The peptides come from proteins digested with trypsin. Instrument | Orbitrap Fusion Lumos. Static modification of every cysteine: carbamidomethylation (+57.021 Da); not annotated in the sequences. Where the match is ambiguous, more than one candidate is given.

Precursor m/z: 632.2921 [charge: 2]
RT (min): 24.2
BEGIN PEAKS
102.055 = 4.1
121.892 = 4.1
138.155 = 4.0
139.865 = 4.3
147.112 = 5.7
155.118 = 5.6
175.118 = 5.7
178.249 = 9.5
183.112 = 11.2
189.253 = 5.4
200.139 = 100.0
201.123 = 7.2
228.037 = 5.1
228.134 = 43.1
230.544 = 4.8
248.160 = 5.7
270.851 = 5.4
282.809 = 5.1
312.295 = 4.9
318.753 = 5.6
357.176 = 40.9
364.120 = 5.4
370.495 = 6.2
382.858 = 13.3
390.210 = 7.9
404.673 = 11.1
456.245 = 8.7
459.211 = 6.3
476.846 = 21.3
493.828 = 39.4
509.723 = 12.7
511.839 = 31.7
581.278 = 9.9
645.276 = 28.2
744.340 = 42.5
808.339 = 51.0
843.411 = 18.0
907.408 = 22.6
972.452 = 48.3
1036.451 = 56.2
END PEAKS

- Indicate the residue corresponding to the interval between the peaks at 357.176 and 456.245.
  A residue mass of 99.068, that of valine (V), matches the observed gap of 99.069.

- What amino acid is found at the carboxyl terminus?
  Arginine, symbol R.

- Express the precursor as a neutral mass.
  From (m/z − 1.00728) × 2 we get 1262.570 Da.

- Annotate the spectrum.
  y1+ +R (175.118) | y3+ +M[Oxidation]H (459.211) | y5+ +GE (645.276) | y6+ +Y (808.339) | y6++ (404.673) | y7+ +V (907.408) | y8+ +E (1036.451) | b2+ +NI (228.134) | b3+ +E (357.176) | b4+ +V (456.245) | y5-CH4SO+ (581.278) | y6-CH4SO+ (744.340) | y7-CH4SO+ (843.411) | y8-CH4SO+ (972.452) | y8-H2O++ (509.723) | a2+ (200.139) | imm. E (102.055)

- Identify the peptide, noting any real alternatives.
  NIEVYGEM[Oxidation]HR
Match confidence: very strong

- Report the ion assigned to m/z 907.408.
  The m/z 907.408 peak is y7+, meaning the last 7 residues (VYGEMHR), charge 1+.

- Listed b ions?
  b2, b3 and b4.

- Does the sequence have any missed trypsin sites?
  Zero missed sites.